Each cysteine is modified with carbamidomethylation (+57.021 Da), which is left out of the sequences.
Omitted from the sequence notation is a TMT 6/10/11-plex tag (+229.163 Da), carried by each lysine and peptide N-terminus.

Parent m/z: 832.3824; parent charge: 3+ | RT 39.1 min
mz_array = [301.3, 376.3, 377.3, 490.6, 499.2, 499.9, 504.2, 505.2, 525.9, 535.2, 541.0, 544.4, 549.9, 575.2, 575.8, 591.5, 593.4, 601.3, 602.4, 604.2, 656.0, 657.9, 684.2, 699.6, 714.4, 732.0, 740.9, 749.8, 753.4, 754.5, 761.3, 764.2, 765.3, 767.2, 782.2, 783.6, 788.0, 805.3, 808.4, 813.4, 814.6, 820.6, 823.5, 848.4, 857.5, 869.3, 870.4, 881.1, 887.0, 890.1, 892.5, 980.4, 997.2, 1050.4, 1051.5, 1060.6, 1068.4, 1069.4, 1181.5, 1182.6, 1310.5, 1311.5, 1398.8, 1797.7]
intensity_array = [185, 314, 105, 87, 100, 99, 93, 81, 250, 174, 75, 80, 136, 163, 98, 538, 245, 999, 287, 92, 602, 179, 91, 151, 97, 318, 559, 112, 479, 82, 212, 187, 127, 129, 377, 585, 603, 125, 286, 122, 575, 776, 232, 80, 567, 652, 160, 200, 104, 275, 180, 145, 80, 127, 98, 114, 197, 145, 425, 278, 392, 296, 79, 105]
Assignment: AES(ph)PESSAIESTQST(ph)PQK - 95%
Molecular formula: C92[13C]8H167N23[15N]2O44P2; Monoisotopic mass: 2494.1283 Da; Error: -1.2 ppm; Matched intensity: 62%; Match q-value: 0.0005; Source protein: Sister chromatid cohesion protein PDS5 homolog B (PDS5B, Q9NTI5); Location: 1356-1373; Neutral mass: 2494.125 Da; Residues the ladder does not order: A1-A8, T12-Q13
Ions assigned: 601.3 is y3, 869.3 is y5, 788.0 is y13-H3PO4 2+, 656.0 is b10 2+, 857.5 is b14 2+, 740.9 is b12-H2O 2+ or y11-H2O 2+, 591.5 is b9 2+, 1181.5 is b9, 1310.5 is b10, 782.2 is y4, 376.3 is y1, 1311.5 is b10 isotope, 602.4 is y3 isotope, 808.4 is b14-H3PO4 2+, 1182.6 is b9 isotope, 593.4 is y8 2+, 1068.4 is b8, 301.3 is y3 2+ or b1, 892.5 is y14-H2O 2+, 657.9 is y9 2+, 870.4 is y5 isotope, 699.6 is b11 2+, 980.4 is y6-NH3, 1069.4 is b8 isotope, 549.9 is y7 2+, 1050.4 is b8-H2O, 1060.6 is b17 2+, 749.8 is y11 2+ or b12 2+, 377.3 is y1 isotope, 1051.5 is b8-H2O isotope, 714.4 is y10 2+, 504.2 is y2, 848.4 is b14-H2O 2+, 544.4 is y8-H3PO4 2+, 541.0 is y7-H2O 2+

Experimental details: The sample was taken from Homo sapiens. Recorded for this sample: strain: HEK293T; material: cells; extract: phosphopeptide enrichment (Fe-NTA); fraction: 2. Enzyme: trypsin. Instrument and fragmentation method: Orbitrap Fusion Lumos, CID. Expect fragment mass errors of up to 0.5 m/z.